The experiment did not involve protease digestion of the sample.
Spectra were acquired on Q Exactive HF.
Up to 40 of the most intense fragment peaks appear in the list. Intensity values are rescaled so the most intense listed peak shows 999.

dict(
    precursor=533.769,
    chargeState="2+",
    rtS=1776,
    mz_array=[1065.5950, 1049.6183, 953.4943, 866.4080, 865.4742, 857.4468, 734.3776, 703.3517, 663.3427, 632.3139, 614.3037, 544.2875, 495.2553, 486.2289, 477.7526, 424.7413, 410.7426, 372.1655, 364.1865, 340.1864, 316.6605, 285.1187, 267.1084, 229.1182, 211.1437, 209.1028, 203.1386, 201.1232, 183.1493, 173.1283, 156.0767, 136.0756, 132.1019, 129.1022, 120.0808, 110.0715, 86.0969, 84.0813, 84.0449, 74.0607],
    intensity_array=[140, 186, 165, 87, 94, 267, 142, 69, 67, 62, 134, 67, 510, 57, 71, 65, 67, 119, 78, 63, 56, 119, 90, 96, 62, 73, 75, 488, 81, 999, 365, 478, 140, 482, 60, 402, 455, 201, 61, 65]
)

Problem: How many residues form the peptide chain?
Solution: The peptide is 9 residues long.

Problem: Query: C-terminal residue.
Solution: It is histidine (H).

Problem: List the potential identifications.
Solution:
* SLYAHPIEH [confident, 99%]

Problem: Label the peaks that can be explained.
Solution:
- 156.0767: y1
- 285.1187: y2
- 495.2553: y4
- 632.3139: y5
- 316.6605: y5²⁺
- 703.3517: y6
- 866.4080: y7
- 201.1232: b2
- 364.1865: b3
- 267.1084: y2-H2O
- 614.3037: y5-H2O
- 173.1283: a2
- 183.1493: PI-CO internal
- 209.1028: AH internal
- 211.1437: PI internal
- 340.1864: PIE internal
- 372.1655: YAH internal
- 84.0449: E-H2O immonium
- 86.0969: L/I immonium
- 110.0715: H immonium
- 136.0756: Y immonium

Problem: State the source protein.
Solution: Fatty acid hydroxylase domain-containing protein 2 (FAXDC2, Q96IV6), residues 217 to 225.

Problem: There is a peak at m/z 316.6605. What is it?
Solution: m/z 316.6605 = y5²⁺; the last 5 residues (HPIEH), charge 2+.

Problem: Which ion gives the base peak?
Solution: m/z: 173.1283 | Ion: a2 | Description: the first 2 residues (SL), charge 1+, minus CO